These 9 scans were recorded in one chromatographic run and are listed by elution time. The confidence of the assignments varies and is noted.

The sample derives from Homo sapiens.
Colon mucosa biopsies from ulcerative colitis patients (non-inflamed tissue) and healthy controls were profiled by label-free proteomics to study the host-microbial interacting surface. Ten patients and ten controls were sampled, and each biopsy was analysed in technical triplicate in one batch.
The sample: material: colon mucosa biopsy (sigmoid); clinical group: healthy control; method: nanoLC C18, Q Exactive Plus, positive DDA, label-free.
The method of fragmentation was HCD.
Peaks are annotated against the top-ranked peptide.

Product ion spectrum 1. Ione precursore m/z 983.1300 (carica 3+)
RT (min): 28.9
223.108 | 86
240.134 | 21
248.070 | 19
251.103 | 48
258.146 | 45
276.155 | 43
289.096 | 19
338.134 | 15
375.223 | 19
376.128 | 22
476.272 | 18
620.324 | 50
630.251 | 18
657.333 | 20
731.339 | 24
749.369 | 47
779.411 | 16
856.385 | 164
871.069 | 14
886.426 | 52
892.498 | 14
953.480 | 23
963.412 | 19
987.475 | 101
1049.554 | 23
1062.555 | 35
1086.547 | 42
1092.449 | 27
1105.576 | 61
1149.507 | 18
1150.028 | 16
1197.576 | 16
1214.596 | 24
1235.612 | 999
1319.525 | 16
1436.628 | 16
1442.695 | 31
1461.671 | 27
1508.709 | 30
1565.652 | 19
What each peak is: 258.146 y2-H2O+, 276.155 y2+, 338.134 int SYS, 375.223 y3+, 376.128 int SC[+57.0215]Q, 476.272 y4+, 620.324 y6+, 731.339 y13++, 749.369 y7+, 856.385 y15++, 886.426 y8+, 953.480 b8-H2O+, 987.475 y9+, 1086.547 y10+, 1197.576 y11-NH3+, 1214.596 y11+, 1461.671 y13+
Interpretation: LTPEQ[+0.9840]WKSHKSYSC[+57.0215]QVTHEGSTVEK
Probability: 60%
Other possibilities: LTPEQWKSHKSYSC[+57.0215]QVTHEGSTVEK picked at isotope +1 (prob. 25%)
Neutral mass: 2946.368 Da

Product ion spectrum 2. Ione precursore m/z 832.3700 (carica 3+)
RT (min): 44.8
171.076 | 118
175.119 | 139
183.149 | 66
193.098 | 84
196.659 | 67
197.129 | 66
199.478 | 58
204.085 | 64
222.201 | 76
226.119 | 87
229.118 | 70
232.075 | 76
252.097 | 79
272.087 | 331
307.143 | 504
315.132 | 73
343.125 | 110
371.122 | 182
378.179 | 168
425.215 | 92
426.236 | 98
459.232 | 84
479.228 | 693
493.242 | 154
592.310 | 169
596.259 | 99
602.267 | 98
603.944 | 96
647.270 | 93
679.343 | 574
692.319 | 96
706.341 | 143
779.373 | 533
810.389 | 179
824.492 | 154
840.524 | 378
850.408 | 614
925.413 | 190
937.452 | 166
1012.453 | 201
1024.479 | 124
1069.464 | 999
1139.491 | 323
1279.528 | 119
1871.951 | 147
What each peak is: 226.119 b3-NH3+, 232.075 int AC[+57.0215], 307.143 y2+, 378.179 y3+, 479.228 y4+, 493.242 b5+, 592.310 y5+, 679.343 y6+, 779.373 b8+, 810.389 y7+, 850.408 b9+, 925.413 y8+, 937.452 b10+, 1012.453 y9+, 1024.479 b11+, 1069.464 y10+, 1139.491 b12+
Interpretation: KGGSYSQAASSDSAQGSDMSLTAC[+57.0215]K picked at isotope +1
Probability: 90%
Modified residues: carbamidomethylation on C24
Share of listed intensity explained: 64%
Neutral mass: 2494.088 Da (M+1 peak)
Order not fixed by the main ion series: K1-Y5, S6-A8, S13-Q15, C24-K25

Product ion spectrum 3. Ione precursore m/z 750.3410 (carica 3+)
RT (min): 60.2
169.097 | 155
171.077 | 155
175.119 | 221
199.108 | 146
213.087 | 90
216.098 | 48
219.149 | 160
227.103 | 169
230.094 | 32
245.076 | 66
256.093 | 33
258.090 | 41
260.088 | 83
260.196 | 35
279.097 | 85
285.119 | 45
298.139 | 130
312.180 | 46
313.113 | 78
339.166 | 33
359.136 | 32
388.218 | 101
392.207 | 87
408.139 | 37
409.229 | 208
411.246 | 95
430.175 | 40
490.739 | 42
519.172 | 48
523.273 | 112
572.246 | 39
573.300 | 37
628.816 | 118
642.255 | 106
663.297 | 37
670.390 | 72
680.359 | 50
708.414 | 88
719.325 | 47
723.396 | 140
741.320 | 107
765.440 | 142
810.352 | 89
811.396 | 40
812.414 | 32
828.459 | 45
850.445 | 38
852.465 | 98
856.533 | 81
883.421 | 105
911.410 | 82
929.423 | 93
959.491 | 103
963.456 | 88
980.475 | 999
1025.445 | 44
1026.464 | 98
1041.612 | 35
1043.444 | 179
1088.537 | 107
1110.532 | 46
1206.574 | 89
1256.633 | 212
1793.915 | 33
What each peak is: 169.097 b2+, 175.119 y1+, 199.108 int PT, 213.087 int PD, 216.098 int TN, 227.103 int PE, 230.094 int C[+57.0215]P-CO, 258.090 int C[+57.0215]P, 312.180 y2+, 359.136 int PTC[+57.0215], 392.207 y3-NH3+, 409.229 y3+, 430.175 b4+, 490.739 y8++, 523.273 y4+, 572.246 int PC[+57.0215]SLN, 642.255 b6+, 723.396 y6+, 741.320 b7+, 810.352 b8-H2O+, 883.421 y7+, 963.456 y8-NH3+, 980.475 y8+, 1025.445 b10-H2O+, 1043.444 b10+, 1206.574 y10+
Interpretation: APTC[+57.0215]PDVSTNPEPC[+57.0215]SLNPHR
Probability: 99%
Modified residues: carbamidomethylation on C4 and carbamidomethylation on C14
Share of listed intensity explained: 54%
Neutral mass: 2248.001 Da
Order not fixed by the main ion series: A1-P2, T3-C4, P5-D6, S8-N10, P11-E12, S15-L16

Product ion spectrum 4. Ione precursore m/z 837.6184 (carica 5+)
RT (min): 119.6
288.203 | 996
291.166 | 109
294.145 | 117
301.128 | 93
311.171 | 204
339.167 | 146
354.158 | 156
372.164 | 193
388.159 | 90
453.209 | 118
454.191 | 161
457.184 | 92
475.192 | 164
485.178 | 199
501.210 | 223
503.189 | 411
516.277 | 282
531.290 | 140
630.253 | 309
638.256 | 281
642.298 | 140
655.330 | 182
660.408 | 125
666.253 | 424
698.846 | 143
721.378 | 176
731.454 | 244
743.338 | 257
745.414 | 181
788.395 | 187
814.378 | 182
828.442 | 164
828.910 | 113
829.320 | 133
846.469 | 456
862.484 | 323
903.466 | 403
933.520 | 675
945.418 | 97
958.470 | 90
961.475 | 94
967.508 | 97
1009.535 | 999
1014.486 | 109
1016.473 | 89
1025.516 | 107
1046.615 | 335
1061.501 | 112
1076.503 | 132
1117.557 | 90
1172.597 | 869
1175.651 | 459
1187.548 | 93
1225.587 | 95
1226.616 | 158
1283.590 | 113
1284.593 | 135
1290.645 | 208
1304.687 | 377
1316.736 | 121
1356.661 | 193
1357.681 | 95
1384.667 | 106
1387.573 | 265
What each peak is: 288.203 y2+, 339.167 int PGPS, 388.159 int YSH, 503.189 int DYSH, 531.290 y4+, 655.330 y10++, 698.846 y11++, 745.414 y6+, 846.469 y7+, 1009.535 y8+, 1076.503 y18-NH3++, 1172.597 y9+
Interpretation: ANGELEVKIRDWYQKQGPGPSRDYSHYYTTIQDLR
Probability: 60%
Other possibilities: anything else (prob. 40%)
Neutral mass: 4183.056 Da

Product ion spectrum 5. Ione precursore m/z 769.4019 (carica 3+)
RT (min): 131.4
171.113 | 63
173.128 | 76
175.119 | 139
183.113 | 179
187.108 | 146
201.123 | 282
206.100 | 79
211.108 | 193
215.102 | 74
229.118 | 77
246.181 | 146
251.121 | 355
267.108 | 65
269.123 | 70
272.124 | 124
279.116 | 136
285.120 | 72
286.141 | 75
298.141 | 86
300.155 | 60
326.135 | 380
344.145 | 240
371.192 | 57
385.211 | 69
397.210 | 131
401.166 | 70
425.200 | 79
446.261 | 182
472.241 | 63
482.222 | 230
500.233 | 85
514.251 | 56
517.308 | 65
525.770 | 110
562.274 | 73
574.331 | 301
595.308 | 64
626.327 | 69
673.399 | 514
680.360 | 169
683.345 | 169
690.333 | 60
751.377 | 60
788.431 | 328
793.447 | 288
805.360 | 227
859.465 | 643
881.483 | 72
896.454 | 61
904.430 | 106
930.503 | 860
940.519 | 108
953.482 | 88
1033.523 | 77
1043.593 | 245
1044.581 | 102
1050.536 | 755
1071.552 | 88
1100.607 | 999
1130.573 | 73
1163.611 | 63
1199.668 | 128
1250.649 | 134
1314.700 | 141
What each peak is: 171.113 int GL, 175.119 y1+, 187.108 int VD-CO, 201.123 int EV-CO, 211.108 int EV-H2O, 215.102 int VD, 229.118 int EV, 272.124 int DVG, 286.141 int ADV, 326.135 int EVD-H2O, 344.145 int EVD, 371.192 int VDVG, 385.211 int DVGL, 472.241 int KEVD, 517.308 y4+, 574.331 y5+, 673.399 y6+, 788.431 y7+, 859.465 y8+, 930.503 y9+, 940.519 y18-H2O++, 1043.593 y10+, 1100.607 y11+, 1199.668 y12+, 1314.700 y13+
Interpretation: [+43.0058]-AFFQVKEVDVGLAADVGTLQR
Probability: 90%
Modified residues: carbamylation on the N-terminus
Share of listed intensity explained: 55%
Neutral mass: 2305.184 Da
Order not fixed by the main ion series: A1-V8, T18-Q20

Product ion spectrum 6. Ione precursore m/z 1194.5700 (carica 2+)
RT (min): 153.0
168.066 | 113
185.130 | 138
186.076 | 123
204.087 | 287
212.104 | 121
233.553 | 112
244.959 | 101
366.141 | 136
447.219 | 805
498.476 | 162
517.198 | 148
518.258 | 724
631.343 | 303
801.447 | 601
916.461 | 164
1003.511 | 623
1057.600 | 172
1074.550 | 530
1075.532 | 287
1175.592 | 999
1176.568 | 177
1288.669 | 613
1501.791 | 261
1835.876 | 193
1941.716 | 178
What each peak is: 185.130 int LA, 447.219 y4+, 518.258 y5+, 631.343 y6+, 801.447 y8+, 916.461 y9+, 1003.511 y10+, 1074.550 y11+, 1175.592 y12+, 1288.669 y13+, 1501.791 y16+
Interpretation: SSSGAYGGGYGGVLTASDGLLAGNEK
Probability: 90%
Modified residues: none
Share of listed intensity explained: 71%
Neutral mass: 2387.125 Da
Order not fixed by the main ion series: S1-Y10, G11-V13, G19-L20, G23-K26

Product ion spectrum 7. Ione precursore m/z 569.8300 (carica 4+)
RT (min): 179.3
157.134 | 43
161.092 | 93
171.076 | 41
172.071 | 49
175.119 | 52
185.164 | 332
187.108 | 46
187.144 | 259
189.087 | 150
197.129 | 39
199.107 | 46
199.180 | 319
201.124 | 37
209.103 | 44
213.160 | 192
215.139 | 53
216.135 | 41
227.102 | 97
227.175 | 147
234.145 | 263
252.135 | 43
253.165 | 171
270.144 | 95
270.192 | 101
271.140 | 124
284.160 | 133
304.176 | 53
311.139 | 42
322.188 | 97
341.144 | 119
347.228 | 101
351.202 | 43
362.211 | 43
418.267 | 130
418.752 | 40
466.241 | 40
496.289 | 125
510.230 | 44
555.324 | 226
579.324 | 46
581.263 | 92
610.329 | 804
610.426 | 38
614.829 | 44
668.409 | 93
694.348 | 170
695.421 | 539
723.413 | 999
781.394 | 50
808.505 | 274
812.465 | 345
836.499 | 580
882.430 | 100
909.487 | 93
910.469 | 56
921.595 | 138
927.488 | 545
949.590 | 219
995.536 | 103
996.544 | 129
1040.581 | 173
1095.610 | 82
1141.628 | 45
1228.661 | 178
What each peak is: 161.092 int ST-CO, 171.076 int ST-H2O, 175.119 b3-H2O++, 185.164 int LV-CO, 187.108 int VS, 187.144 int TL-CO, 189.087 int ST, 197.129 int TL-H2O, 199.107 int PE-CO, 199.180 int LL-CO, 201.124 y4-NH3++, 209.103 int HA, 213.160 int LV, 215.139 int TL, 216.135 y2-H2O+, 227.102 int PE, 227.175 int LL, 234.145 y2+, 253.165 b2-NH3+, 270.192 b2+, 322.188 int LHA, 341.144 int PEN, 347.228 y3+, 362.211 b6++, 418.267 y4+, 418.752 b7++, 496.289 b4+, 555.324 y5+, 610.329 b5+, 614.829 y12++, 668.409 y6+, 695.421 a6+, 723.413 b6+, 808.505 a7+, 812.465 y8+, 836.499 b7+, 909.487 y9-H2O+, 910.469 y9-NH3+, 927.488 y9+, 949.590 b8+, 995.536 y19-NH3++, 1040.581 y10+, 1141.628 y11+, 1228.661 y12+
Interpretation: LRPENLLLVSTLDGSLHALSK
Probability: 99%
Modified residues: none
Share of listed intensity explained: 85%
Neutral mass: 2275.291 Da
Order not fixed by the main ion series: L1-R2, P3-E4, G14-S15, S20-K21

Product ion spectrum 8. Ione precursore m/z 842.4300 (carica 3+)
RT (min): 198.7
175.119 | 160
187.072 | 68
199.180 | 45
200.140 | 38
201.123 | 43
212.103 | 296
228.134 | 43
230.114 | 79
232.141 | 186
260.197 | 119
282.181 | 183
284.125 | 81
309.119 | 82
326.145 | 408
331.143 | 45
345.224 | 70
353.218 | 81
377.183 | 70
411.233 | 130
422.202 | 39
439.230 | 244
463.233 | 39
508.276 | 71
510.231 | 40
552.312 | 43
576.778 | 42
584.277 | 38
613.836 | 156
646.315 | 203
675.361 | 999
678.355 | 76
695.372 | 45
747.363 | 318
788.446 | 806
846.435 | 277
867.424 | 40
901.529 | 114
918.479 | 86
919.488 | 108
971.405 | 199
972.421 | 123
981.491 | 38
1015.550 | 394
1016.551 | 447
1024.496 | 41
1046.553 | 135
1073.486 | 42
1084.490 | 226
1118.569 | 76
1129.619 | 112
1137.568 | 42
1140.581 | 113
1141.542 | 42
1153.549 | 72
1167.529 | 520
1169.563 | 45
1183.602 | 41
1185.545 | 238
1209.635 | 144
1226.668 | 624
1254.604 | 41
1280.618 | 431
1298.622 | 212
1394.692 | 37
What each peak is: 175.119 y1+, 187.072 b2+, 200.140 int NL-CO, 212.103 int PN, 228.134 int NL, 230.114 int TQ, 232.141 y2+, 326.145 int PNN, 331.143 int IGC[+57.0215], 345.224 y3+, 439.230 int IPNN, 552.312 int PNNLI, 613.836 y11++, 675.361 y6+, 788.446 y7+, 901.529 y8+, 971.405 b9+, 1084.490 b10+, 1129.619 y10+, 1167.529 b11-H2O+, 1185.545 b11+, 1209.635 y11-NH3+, 1226.668 y11+, 1280.618 b12-H2O+, 1298.622 b12+
Interpretation: DASTQTTHELTIPNNLIGC[+57.0215]IIGR picked at isotope +1
Probability: 90%
Modified residues: carbamidomethylation on C19
Share of listed intensity explained: 62%
Neutral mass: 2524.268 Da (M+1 peak)
Order not fixed by the main ion series: D1-A2, S3-E9, G18-I20

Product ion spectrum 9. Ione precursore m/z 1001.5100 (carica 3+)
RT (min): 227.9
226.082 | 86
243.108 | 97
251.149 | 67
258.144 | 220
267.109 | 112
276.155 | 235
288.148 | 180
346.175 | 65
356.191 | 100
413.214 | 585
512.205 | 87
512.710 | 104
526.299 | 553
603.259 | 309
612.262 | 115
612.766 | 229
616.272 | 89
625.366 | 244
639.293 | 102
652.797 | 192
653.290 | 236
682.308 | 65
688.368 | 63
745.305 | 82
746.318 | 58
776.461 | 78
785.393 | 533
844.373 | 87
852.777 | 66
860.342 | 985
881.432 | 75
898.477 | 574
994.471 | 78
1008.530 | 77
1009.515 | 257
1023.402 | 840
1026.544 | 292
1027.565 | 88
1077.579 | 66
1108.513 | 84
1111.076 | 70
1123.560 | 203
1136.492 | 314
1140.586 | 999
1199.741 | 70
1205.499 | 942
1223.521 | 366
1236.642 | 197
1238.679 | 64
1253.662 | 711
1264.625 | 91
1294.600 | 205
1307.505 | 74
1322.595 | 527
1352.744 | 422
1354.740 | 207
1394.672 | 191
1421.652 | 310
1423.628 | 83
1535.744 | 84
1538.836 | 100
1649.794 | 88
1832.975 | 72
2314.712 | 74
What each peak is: 243.108 int NQ, 251.149 int LH, 258.144 y2-H2O+, 267.109 int HE, 276.155 y2+, 288.148 int RM, 356.191 int LNQ, 413.214 y3+, 526.299 y4+, 625.366 y5+, 785.393 y6+, 898.477 y7+, 1008.530 y8-H2O+, 1009.515 y8-NH3+, 1026.544 y8+, 1123.560 y9-NH3+, 1140.586 y9+, 1236.642 y10-NH3+, 1253.662 y10+, 1352.744 y11+, 1538.836 y13+
Interpretation: EAKRMPC[+57.0215]AEDYLSVVLNQLC[+57.0215]VLHEK
Probability: 90%
Modified residues: carbamidomethylation on C7 and carbamidomethylation on C20
Share of listed intensity explained: 45%
Neutral mass: 3001.508 Da
Order not fixed by the main ion series: E1-L12, S13-V14, E24-K25